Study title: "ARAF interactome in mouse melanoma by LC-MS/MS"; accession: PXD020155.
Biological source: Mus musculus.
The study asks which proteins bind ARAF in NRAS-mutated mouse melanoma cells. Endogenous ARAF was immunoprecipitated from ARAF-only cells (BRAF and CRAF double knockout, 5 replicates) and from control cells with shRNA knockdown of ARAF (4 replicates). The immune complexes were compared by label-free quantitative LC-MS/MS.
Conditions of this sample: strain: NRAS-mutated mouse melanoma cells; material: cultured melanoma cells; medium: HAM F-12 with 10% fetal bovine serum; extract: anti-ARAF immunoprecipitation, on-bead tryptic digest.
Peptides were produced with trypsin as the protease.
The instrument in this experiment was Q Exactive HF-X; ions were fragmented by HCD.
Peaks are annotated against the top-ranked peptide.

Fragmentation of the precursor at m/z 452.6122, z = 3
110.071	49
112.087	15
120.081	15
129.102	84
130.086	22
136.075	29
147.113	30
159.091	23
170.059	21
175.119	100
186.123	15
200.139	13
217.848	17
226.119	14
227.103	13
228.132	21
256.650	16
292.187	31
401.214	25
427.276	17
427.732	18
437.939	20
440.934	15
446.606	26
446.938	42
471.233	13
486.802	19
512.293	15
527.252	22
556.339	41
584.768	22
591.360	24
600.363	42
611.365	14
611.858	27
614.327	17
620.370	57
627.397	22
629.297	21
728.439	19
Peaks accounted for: [(112.087, "imm(R-17)"), (175.119, "y1"), (200.139, "a2"), (228.132, "b2"), (256.650, "b4^2"), (427.276, "y3-17"), (446.606, "prec-18^3"), (446.938, "prec-17^3"), (486.802, "y8^2"), (512.293, "b4"), (556.339, "y9-17^2"), (591.360, "b10^2"), (611.365, "b5"), (620.370, "y10-17^2"), (627.397, "y5-17"), (728.439, "y6-17")]
Call: VQRQVTSLLRR
Reliability: 99%
PTMs: none
Chemical formula: C57H106N22O16
Precursor error: -0.7 ppm
Intensity explained: 43%
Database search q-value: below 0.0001
Protein match: E3 ubiquitin-protein ligase MYCBP2 (Mycbp2, Q7TPH6)
Protein positions: 4125-4135
Organism: Mus musculus
Residues the ladder does not order: V1-Q2, T6-R10